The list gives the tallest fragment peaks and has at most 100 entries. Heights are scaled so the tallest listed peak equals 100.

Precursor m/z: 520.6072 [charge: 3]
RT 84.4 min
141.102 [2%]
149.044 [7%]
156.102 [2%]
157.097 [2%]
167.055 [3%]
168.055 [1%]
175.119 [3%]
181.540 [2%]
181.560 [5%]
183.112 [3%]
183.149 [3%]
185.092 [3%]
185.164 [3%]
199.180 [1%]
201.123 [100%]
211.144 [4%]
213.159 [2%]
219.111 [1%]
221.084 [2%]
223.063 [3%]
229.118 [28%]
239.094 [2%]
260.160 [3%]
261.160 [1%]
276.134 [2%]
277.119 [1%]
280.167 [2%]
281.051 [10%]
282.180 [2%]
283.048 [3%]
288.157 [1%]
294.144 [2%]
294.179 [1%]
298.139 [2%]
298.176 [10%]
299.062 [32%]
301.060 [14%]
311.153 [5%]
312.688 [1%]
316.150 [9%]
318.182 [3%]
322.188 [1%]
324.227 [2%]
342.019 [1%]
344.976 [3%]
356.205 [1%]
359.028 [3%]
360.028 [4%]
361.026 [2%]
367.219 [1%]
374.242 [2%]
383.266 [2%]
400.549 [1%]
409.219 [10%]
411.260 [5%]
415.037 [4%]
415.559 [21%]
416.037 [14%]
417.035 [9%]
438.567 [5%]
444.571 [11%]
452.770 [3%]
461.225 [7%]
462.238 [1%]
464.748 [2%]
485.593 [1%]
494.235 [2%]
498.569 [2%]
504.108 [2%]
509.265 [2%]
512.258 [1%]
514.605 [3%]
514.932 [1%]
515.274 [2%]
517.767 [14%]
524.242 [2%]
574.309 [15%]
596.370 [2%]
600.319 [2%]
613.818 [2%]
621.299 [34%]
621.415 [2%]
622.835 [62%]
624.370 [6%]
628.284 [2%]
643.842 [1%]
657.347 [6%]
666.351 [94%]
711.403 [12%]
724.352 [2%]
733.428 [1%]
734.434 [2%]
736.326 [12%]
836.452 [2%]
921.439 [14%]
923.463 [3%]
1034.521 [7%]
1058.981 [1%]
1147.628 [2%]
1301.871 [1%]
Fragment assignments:
175.119 y1
322.188 y2
409.219 y3
524.242 y4
621.299 y5
311.153 y5 2+
736.326 y6
921.439 y7
461.225 y7 2+
1034.521 y8
517.767 y8 2+
574.309 y9 2+
622.835 y10 2+
415.559 y10 3+
666.351 y11 2+
444.571 y11 3+
229.118 b2
316.150 b3
657.347 y11-H2O 2+
298.139 b3-H2O
201.123 a2
288.157 a3
514.605 parent-H2O 3+
514.932 parent-NH3 3+
157.097 internal SP-CO
183.149 internal PL-CO
185.092 internal SP
211.144 internal PL
280.167 internal ISP-H2O
298.176 internal ISP
324.227 internal PLL
411.260 internal ISPL
624.370 internal PLLK[Carbamidomethyl]D
Assignment: DISPLLK[Carbamidomethyl]DPDSFR
Est. probability: 0.90
Other possibilities: n/a
Mods: carbamidomethylation on K7
Chemical formula: C69H110N18O23
Theoretical neutral mass: 1558.7991 Da
Intensity explained: 69%
Protein match: Adenine phosphoribosyltransferase (Aprt, P08030)
Residues: 28-40
Species: Mus musculus
Precursor neutral mass: 1558.800 Da
Order taken from the database: D1-I2

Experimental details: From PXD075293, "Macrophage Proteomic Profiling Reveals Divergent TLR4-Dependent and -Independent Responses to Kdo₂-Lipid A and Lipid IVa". The sample comes from Mus musculus. Sample conditions: strain: immortalized bone-marrow-derived macrophages (iBMDM); material: cells; genotype: wild type; treatment: Pam3CSK4 priming then transfected Kdo2-lipid A (double stimulation); time: 6 h priming then 24 h transfection. The enzyme used for digestion was trypsin. Acquisition details: instrument LTQ Orbitrap Elite, fragmentation HCD.